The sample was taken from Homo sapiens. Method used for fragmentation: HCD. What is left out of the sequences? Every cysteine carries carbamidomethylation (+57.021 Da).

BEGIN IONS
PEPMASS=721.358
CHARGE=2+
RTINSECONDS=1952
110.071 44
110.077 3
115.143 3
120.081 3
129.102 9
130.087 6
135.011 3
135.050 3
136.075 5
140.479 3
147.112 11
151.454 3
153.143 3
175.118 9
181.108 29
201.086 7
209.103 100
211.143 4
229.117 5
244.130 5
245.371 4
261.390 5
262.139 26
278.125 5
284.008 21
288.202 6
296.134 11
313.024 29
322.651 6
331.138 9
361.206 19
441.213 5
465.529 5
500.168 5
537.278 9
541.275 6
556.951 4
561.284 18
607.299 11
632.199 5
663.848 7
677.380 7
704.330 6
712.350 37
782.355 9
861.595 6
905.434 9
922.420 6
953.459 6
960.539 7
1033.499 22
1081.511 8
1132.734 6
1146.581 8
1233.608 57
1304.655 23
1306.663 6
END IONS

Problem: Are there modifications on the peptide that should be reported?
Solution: No modification to report.

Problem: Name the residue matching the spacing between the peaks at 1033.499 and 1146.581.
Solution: The observed gap, 113.082, agrees with the residue mass of leucine or isoleucine (L/I), 113.084.

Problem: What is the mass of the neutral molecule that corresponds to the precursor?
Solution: In daltons, 1440.701, from (m/z − 1.00728) × 2.

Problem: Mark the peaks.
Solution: 147.112: y1+ +K, 262.139: y2+ +D, 361.206: y3+ +V, 561.284: y5+ +AE, 905.434: y8+ +MNV, 1033.499: y9+ +Q, 1146.581: y10+ +I, 1233.608: y11+ +S, 1304.655: y12+ +A, 209.103: b2+ +HA, 296.134: b3+ +S, 537.278: b5+ +IQ, 782.355: b7+ +MN, 441.213: b8++ +V, 1081.511: b10+ +AE, 129.102: y1-H2O+, 130.087: y1-NH3+, 244.130: y2-H2O+, 278.125: b3-H2O+, 181.108: a2+, 712.350: parent-H2O++, 201.086: internal AE, 229.117: internal EV, 110.071: imm(H)

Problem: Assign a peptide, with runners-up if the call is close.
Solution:
#1 HASIQMNVAEVDK, 99%

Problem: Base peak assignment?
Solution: m/z 209.103 is assigned as b2+, that is, the first 2 residues (HA), charge 1+.

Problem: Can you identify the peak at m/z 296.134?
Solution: The peak at m/z 296.134 is b3+: the first 3 residues (HAS), charge 1+.

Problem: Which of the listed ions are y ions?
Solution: y1, y2, y3, y5, y8, y9, y10, y11 and y12.

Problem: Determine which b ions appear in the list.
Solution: b2, b3, b5, b7, b8 and b10.